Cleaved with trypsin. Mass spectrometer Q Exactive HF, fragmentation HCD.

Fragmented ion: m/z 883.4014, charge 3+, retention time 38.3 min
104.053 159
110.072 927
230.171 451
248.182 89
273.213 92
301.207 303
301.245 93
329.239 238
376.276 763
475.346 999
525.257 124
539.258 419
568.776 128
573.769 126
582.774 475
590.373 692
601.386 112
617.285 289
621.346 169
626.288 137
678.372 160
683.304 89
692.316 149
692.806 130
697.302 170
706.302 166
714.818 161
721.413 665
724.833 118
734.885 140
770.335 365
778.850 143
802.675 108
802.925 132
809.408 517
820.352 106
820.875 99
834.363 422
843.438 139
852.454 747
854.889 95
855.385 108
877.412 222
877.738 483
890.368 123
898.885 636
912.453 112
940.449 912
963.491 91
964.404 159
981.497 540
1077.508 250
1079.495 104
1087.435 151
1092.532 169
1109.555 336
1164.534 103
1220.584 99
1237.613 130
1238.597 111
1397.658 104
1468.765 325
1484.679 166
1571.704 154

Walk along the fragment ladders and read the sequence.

In neutral form, the 3+ precursor at m/z 883.4014 has a mass of 2647.182 Da.

Stepping through the y ions from the C-terminus, beginning from water plus a proton (19.018):
y1 376.276: +357.258 = K(+229.16)
y2 475.346: +99.070 = V
y3 590.373: +115.027 = D
y4 721.413: +131.040 = M
y5 852.454: +131.041 = M
y6 981.497: +129.043 = E
y7 1109.555: +128.058 = Q
y8 1237.613: +128.058 = Q
y9 1397.658: +160.045 = C(+57.02)
y10 1484.679: +87.021 = S
y11 1571.704: +87.025 = S
Subtract the last y ion from the whole peptide (MH+): 1076.49 = residues left unassigned

b series, N-terminal residue first, counted from a proton (1.007):
b1 329.239: +328.232 = V with the terminal +229.16
b3 621.346: +292.107 = a gap that fits E + Y (order open)
b4 678.372: +57.026 = G
b5 809.408: +131.036 = M
b6 940.449: +131.041 = M
b7 1077.508: +137.059 = H
b8 1164.534: +87.026 = S

The steps fix [+229.1629]-V{292.107}GMMHSSC[+57.0215]QQEMMDVK[+229.1629], where a mass stands for residues that they leave open.

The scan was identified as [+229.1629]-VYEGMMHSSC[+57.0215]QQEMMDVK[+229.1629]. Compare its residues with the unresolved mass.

The gap of 292.107 is YE, calculated 292.106.
Its calculated mass is 2647.198 Da, and the precursor gives 2647.182.

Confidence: very likely
Matched peaks: {"104.053": "imm M", "110.072": "imm H", "230.171": "cleaved tag", "301.245": "a_1", "329.239": "b_1", "376.276": "y_1", "475.346": "y_2", "539.258": "b_7++", "573.769": "b_8-H2O++", "582.774": "b_8++", "590.373": "y_3", "617.285": "b_9-H2O++", "621.346": "b_3", "626.288": "b_9++", "678.372": "b_4", "697.302": "b_10-H2O++", "706.302": "b_10++", "721.413": "y_4", "770.335": "b_11++", "809.408": "b_5", "834.363": "b_12++", "852.454": "y_5", "854.889": "y_12++", "855.385": "y_12++ 13C", "877.412": "precursor-H2O+++", "877.738": "precursor-NH3+++", "890.368": "b_13-NH3++", "898.885": "b_13++", "912.453": "a_6", "940.449": "b_6", "963.491": "y_6-H2O", "964.404": "b_14++", "981.497": "y_6", "1077.508": "b_7", "1087.435": "b_16++", "1092.532": "y_7-NH3", "1109.555": "y_7", "1164.534": "b_8", "1220.584": "y_8-NH3", "1237.613": "y_8", "1397.658": "y_9", "1484.679": "y_10", "1571.704": "y_11"}